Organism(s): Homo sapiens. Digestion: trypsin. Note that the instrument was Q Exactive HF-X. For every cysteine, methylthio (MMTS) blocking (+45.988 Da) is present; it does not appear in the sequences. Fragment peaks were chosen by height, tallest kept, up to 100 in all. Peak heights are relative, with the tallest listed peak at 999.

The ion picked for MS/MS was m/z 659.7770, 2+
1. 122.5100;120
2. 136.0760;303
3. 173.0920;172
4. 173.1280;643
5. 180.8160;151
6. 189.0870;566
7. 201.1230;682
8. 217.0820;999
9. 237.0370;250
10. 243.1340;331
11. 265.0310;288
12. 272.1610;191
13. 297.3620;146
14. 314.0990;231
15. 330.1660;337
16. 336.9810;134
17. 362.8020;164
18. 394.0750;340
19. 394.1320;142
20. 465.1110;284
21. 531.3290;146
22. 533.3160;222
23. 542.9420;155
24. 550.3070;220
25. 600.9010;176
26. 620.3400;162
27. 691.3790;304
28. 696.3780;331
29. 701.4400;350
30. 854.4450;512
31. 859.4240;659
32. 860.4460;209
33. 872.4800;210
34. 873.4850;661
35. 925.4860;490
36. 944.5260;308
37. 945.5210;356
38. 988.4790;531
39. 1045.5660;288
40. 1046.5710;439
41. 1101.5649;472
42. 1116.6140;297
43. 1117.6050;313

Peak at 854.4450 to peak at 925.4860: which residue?
The gap is 71.0410, which matches alanine (A), residue mass 71.0371.

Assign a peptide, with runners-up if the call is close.
DCEAYALQMTK [firm, 99%]

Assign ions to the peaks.
854.4450 (y7); 925.4860 (y8); 394.0750 (b3); 691.3790 (y6); 136.0760 (Y immonium); 265.0310 (b2); 465.1110 (b4); 237.0370 (a2); 620.3400 (y5)

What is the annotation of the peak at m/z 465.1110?
The peak at m/z 465.1110 belongs to b4, i.e. the first 4 residues (DCEA), charge 1+.

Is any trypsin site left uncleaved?
Count: 0.